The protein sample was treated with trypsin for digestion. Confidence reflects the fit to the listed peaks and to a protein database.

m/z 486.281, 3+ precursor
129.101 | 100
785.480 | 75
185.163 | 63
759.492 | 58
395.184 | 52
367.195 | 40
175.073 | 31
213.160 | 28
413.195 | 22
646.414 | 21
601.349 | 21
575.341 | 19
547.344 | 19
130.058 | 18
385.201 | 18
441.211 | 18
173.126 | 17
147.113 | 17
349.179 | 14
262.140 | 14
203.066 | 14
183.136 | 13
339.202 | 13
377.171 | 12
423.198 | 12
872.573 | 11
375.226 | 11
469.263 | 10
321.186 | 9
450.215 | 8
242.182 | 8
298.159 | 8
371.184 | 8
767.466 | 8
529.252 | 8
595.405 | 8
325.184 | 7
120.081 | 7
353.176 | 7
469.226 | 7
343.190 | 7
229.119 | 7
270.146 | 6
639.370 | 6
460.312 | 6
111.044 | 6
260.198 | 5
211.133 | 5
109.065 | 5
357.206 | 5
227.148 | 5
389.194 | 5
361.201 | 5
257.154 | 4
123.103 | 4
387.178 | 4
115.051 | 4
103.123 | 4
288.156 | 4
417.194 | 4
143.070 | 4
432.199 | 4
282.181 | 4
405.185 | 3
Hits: {"DSLDLKPISLLDK": 0.99}
Theoretical neutral mass: 1455.8185 Da
Stretches of unproven order: D1-S2, L3-K6, P7-I8, S9-L10
Labelled peaks:
129.101 | 100 = y1-H2O
785.480 | 75 = y7
185.163 | 63 = ?
759.492 | 58 = ?
395.184 | 52 = ?
367.195 | 40 = ?
175.073 | 31 = a2
213.160 | 28 = ?
413.195 | 22 = ?
646.414 | 21 = ?
601.349 | 21 = ?
575.341 | 19 = y5
547.344 | 19 = ?
130.058 | 18 = ?
385.201 | 18 = ?
441.211 | 18 = ?
173.126 | 17 = ?
147.113 | 17 = y1
349.179 | 14 = ?
262.140 | 14 = y2
203.066 | 14 = b2
183.136 | 13 = ?
339.202 | 13 = ?
377.171 | 12 = ?
423.198 | 12 = ?
872.573 | 11 = ?
375.226 | 11 = y3
469.263 | 10 = ?
321.186 | 9 = ?
450.215 | 8 = ?
242.182 | 8 = ?
298.159 | 8 = ?
371.184 | 8 = ?
767.466 | 8 = y7-H2O
529.252 | 8 = ?
595.405 | 8 = ?
325.184 | 7 = ?
120.081 | 7 = ?
353.176 | 7 = ?
469.226 | 7 = ?
343.190 | 7 = ?
229.119 | 7 = ?
270.146 | 6 = ?
639.370 | 6 = PISLLD internal
460.312 | 6 = ?
111.044 | 6 = ?
260.198 | 5 = ?
211.133 | 5 = ?
109.065 | 5 = ?
357.206 | 5 = ?
227.148 | 5 = ?
389.194 | 5 = ?
361.201 | 5 = ?
257.154 | 4 = ?
123.103 | 4 = ?
387.178 | 4 = ?
115.051 | 4 = ?
103.123 | 4 = ?
288.156 | 4 = a3
417.194 | 4 = ?
143.070 | 4 = ?
432.199 | 4 = ?
282.181 | 4 = ?
405.185 | 3 = ?